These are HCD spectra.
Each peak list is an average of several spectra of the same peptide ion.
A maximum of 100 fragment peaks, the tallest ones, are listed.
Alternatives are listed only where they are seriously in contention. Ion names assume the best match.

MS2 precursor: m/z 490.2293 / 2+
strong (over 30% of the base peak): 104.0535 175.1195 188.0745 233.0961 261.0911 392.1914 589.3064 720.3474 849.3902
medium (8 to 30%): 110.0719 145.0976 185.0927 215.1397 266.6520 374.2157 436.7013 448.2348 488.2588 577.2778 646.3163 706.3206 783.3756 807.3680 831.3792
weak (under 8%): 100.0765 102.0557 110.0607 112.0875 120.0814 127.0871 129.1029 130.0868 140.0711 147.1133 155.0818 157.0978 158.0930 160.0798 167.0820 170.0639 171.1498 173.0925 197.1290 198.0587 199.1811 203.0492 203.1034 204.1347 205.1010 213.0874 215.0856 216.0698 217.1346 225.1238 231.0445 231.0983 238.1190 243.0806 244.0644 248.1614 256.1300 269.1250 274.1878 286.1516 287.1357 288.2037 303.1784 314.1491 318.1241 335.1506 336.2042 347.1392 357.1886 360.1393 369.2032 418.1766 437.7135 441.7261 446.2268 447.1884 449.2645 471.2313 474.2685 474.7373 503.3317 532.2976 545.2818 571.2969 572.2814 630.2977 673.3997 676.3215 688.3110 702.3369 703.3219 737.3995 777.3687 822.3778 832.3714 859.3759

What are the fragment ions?
175.1195: y1 +R
335.1506: y2 +C[+57.0215]
448.2348: y3 +I
577.2778: y4 +E
706.3206: y5 +E
807.3680: y6 +T
173.0925: b2 +AT
158.0930: y1-17
318.1241: y2-17
688.3110: y5-18
155.0818: b2-18
256.1300: b3-18
145.0976: a2
102.0557: imm(E)
112.0875: imm(R-17)

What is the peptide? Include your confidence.
ATTEEIC[+57.0215]R
Probability correct: 0.99

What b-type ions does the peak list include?
b2.